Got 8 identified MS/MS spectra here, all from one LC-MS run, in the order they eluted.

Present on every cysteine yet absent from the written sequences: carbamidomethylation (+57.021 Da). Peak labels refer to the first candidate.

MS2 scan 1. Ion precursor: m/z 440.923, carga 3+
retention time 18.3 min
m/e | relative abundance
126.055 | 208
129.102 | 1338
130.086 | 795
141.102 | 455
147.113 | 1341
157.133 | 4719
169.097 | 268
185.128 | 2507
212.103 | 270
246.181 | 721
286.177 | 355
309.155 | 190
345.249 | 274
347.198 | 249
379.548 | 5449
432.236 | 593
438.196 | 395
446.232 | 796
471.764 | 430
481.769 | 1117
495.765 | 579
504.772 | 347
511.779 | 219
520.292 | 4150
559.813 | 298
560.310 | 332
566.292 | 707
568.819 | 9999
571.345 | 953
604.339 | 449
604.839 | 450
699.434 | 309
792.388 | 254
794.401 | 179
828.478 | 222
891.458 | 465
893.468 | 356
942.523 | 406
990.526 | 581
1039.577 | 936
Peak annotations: 147.113 y1 +K, 246.181 y2 +V, 345.249 y3 +V, 571.345 y5 +PE, 286.177 y5²⁺, 699.434 y6 +K, 828.478 y7 +E, 942.523 y8 +N, 471.764 y8²⁺, 1039.577 y9 +P, 520.292 y9²⁺, 347.198 y9³⁺, 568.819 y10²⁺ +P, 379.548 y10³⁺, 604.339 y11²⁺ +A, 185.128 b2 +LA, 129.102 y1-H2O, 130.086 y1-NH3, 511.779 y9-NH3²⁺, 559.813 y10-H2O²⁺, 560.310 y10-NH3²⁺, 157.133 a2, 141.102 AP-CO internal, 169.097 AP internal, 212.103 PN internal, 309.155 PPN internal, 438.196 PPNE internal, 566.292 PPNEK internal, 604.839 y11²⁺ 13C
Suggested sequence: LAPPNEKPEVVK (0.99)
Order not shown by the fragments: P8-E9

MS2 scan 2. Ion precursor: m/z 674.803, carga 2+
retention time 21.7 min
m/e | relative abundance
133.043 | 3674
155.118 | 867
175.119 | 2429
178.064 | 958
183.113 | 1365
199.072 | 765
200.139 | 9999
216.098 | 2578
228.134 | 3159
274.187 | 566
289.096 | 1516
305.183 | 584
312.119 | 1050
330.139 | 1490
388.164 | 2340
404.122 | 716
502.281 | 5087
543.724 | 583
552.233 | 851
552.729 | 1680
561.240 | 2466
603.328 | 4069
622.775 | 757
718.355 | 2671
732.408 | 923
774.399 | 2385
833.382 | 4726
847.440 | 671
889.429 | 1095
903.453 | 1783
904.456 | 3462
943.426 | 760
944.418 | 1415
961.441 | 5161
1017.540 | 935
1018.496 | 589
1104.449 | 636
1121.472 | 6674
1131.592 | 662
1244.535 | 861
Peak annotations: 175.119 y1 +R, 274.187 y2 +V, 502.281 y4 +PM, 603.328 y5 +T, 718.355 y6 +D, 833.382 y7 +D, 961.441 y8 +Q, 1121.472 y9 +C, 561.240 y9²⁺, 228.134 b2 +NL, 388.164 b3 +C, 943.426 y8-H2O, 944.418 y8-NH3, 1104.449 y9-NH3, 552.233 y9-H2O²⁺, 552.729 y9-NH3²⁺, 200.139 a2, 289.096 CQ internal, 404.122 CQD internal, 133.043 C(cam) immonium
Suggested sequence: NLCQDDTPMVR (0.99)
Order not shown by the fragments: N1-L2, P8-M9

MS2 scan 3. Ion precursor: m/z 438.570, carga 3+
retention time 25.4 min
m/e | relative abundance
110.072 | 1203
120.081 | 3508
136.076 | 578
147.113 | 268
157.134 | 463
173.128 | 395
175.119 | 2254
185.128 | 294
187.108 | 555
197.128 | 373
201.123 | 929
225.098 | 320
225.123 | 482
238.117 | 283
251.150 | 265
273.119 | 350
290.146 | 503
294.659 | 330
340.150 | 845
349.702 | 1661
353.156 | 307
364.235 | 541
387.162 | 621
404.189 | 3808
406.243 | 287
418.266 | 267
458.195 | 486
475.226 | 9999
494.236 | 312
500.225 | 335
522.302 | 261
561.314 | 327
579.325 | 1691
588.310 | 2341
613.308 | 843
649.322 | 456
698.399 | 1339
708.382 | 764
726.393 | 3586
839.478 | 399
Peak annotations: 175.119 y1 +R, 290.146 y2 +D, 404.189 y3 +N, 475.226 y4 +A, 238.117 y4²⁺, 588.310 y5 +L, 294.659 y5²⁺, 364.235 b3 +LLH, 522.302 b5 +SA, 579.325 b6 +G, 726.393 b7 +F, 839.478 b8 +L, 273.119 y2-NH3, 387.162 y3-NH3, 458.195 y4-NH3, 561.314 b6-H2O, 708.382 b7-H2O, 698.399 a7, 157.134 LA-CO internal, 185.128 LA internal, 225.098 HS internal, 251.150 LH internal, 353.156 HSAG internal, 110.072 H immonium, 120.081 F immonium
Suggested sequence: LLHSAGFLANDR (0.99)
Order not shown by the fragments: L1-H3, S4-A5

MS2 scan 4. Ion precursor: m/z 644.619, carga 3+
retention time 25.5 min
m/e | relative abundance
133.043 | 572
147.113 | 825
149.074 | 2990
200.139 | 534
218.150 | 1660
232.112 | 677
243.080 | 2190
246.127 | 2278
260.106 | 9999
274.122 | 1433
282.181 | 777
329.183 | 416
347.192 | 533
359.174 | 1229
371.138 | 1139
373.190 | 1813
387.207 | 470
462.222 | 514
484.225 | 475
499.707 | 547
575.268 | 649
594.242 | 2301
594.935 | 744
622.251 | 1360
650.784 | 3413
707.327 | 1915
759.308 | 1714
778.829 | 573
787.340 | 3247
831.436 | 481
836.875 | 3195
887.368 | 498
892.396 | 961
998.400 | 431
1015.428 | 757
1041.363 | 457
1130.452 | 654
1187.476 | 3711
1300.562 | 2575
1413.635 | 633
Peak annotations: 147.113 y1 +K, 218.150 y2 +A, 347.192 y3 +E, 462.222 y4 +D, 622.251 y5 +C, 759.308 y6 +H, 887.368 y7 +Q, 1015.428 y8 +Q, 1130.452 y9 +D, 1187.476 y10 +G, 594.242 y10²⁺, 1300.562 y11 +L, 650.784 y11²⁺, 1413.635 y12 +I, 707.327 y12²⁺, 787.340 y13²⁺ +C, 836.875 y14²⁺ +V, 260.106 b2 +MQ, 359.174 b3 +V, 200.139 y2-H2O, 329.183 y3-H2O, 998.400 y8-NH3, 499.707 y8-NH3²⁺, 778.829 y13-NH3²⁺, 892.396 y15-NH3²⁺, 243.080 b2-NH3, 232.112 a2, 246.127 CI-CO internal, 274.122 CI internal, 373.190 VCI internal, 387.207 CIL internal, 133.043 C(cam) immonium
Suggested sequence: MQVCILGDQQHCDEAK (0.99)
Order not shown by the fragments: M1-Q2

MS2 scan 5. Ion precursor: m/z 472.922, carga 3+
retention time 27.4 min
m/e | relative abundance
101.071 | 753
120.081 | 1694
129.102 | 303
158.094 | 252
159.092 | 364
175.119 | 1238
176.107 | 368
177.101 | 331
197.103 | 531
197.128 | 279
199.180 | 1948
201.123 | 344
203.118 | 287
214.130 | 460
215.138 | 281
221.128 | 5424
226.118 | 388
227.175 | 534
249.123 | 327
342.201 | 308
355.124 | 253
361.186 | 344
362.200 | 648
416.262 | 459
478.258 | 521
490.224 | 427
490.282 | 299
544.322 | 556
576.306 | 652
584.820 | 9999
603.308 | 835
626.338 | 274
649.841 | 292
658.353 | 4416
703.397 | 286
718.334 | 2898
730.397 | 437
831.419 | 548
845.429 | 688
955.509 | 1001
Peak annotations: 175.119 y1 +R, 416.262 y3 +QL, 544.322 y4 +Q, 730.397 y5 +W, 955.509 y7 +PQ, 478.258 y7²⁺, 584.820 y9²⁺ +GR, 658.353 y10²⁺ +F, 249.123 b2 +TF, 158.094 y1-NH3, 576.306 y9-NH3²⁺, 649.841 y10-NH3²⁺, 221.128 a2, 214.130 GR internal, 226.118 PQ internal, 101.071 Q immonium, 120.081 F immonium, 159.092 W immonium
Suggested sequence: TFGRPQWQQLR (0.99)
Order not shown by the fragments: G3-R4, P5-Q6, Q9-L10
Likely also present: LLDLEADR, charge 2, m/z 472.76; its peaks: 227.175 b2, 342.201 b3, 490.224 y4, 603.308 y5, 718.334 y6, 831.419 y7

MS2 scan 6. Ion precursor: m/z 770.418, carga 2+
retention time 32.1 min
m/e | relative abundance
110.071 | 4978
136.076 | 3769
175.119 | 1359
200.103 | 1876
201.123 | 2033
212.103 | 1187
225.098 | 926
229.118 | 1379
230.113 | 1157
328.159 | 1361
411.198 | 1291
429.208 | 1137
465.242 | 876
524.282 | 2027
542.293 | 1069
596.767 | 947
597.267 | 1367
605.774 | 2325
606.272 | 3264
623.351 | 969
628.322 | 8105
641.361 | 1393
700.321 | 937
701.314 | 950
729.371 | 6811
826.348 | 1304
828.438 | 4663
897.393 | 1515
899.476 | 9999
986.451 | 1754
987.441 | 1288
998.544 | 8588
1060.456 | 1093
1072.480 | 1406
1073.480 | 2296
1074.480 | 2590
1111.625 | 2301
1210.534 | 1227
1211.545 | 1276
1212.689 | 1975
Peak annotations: 175.119 y1 +R, 628.322 y6, 729.371 y7 +T, 828.438 y8 +V, 899.476 y9 +A, 998.544 y10 +V, 1111.625 y11 +L, 200.103 b2 +AQ, 328.159 b3 +Q, 429.208 b4 +T, 542.293 b5 +L, 641.361 b6 +V, 411.198 b4-H2O, 524.282 b5-H2O, 623.351 b6-H2O, 201.123 VT internal, 212.103 QT-H2O internal, 230.113 QT internal
Suggested sequence: AQQTLVAVTPPGMAR (0.99)
Order not shown by the fragments: A1-Q2, P10-A14

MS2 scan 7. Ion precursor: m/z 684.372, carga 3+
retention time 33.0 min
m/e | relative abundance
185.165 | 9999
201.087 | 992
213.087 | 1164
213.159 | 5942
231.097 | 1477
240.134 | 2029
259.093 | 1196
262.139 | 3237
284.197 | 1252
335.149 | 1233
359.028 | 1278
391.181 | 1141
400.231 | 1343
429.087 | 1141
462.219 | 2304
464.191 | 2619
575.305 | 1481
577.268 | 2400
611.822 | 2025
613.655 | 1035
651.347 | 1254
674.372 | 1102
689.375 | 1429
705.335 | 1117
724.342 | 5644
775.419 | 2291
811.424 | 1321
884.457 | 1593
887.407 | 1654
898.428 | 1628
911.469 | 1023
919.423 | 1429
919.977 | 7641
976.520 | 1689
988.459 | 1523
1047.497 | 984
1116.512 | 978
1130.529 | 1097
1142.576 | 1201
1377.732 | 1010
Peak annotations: 262.139 y2 +KD, 391.181 y3 +E, 462.219 y4 +A, 575.305 y5 +I, 674.372 y6 +V, 775.419 y7 +T, 884.457 y15²⁺, 919.977 y16²⁺ +A, 613.655 y16³⁺, 976.520 y17²⁺ +L, 651.347 y17³⁺, 213.159 b2 +VL, 284.197 b3 +A, 1377.732 b12, 689.375 b12²⁺, 811.424 y14-NH3²⁺, 911.469 y16-NH3²⁺, 185.165 a2, 201.087 AE internal
Suggested sequence: VLAEQELDKHLTVIAEKD (0.99)
Order not shown by the fragments: E4-L11, K17-D18
Likely also present: EELNSAHGVQTYFIECR, charge 3, m/z 684.99; its peaks: 259.093 b2, 335.149 y2, 464.191 y3, 724.342 y5, 887.407 y6, 988.459 y7, 1116.512 y8

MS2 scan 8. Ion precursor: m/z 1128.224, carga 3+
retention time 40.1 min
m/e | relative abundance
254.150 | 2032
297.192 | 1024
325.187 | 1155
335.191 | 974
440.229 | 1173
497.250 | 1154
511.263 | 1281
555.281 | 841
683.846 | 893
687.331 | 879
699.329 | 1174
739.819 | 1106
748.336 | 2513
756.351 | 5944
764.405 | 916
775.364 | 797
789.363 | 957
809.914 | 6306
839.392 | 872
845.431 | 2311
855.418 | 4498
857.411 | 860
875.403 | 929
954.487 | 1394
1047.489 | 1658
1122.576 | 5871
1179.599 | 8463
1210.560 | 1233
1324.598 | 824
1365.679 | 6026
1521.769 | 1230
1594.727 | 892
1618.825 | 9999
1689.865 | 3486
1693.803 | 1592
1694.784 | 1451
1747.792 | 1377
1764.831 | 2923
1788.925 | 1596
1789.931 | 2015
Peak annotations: 335.191 y3 +STK, 555.281 y5 +GY, 699.329 y7 +GS, 756.351 y8 +G, 855.418 y9 +V, 954.487 y10 +V, 1122.576 y12 +PA, 1179.599 y13 +G, 1365.679 y14 +W, 1521.769 y16 +GV, 1618.825 y17 +P, 809.914 y17²⁺, 1689.865 y18 +A, 845.431 y18²⁺, 1788.925 y19 +V, 687.331 b6, 875.403 b8 +ST, 1047.489 b10 +TA, 1210.560 b11 +Y, 1324.598 b12 +N, 748.336 b14²⁺ +NG, 1594.727 b15 +V, 1693.803 b16 +V, 1764.831 b17 +A, 739.819 b14-NH3²⁺, 789.363 b15-NH3²⁺, 254.150 PGV internal, 325.187 VAPG internal, 440.229 PGVW internal, 497.250 PGVWG internal, 1789.931 y19 13C
Suggested sequence: SLNKEDSTTAYNNGVVAPGVWGPAVVGGSGYSTK (0.99)
Order not shown by the fragments: S1-D6, S7-T8, T9-A10, N13-G14, G19-V20, P23-A24, G28-S29, G30-Y31, S32-K34

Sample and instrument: The biological material was derived from Nezara viridula. Sample details: material: salivary glands; sex and stage: mature female; extract: soluble protein extract, trypsin digest. Enzyme used for proteolysis: trypsin. Which instrument? Q Exactive Plus.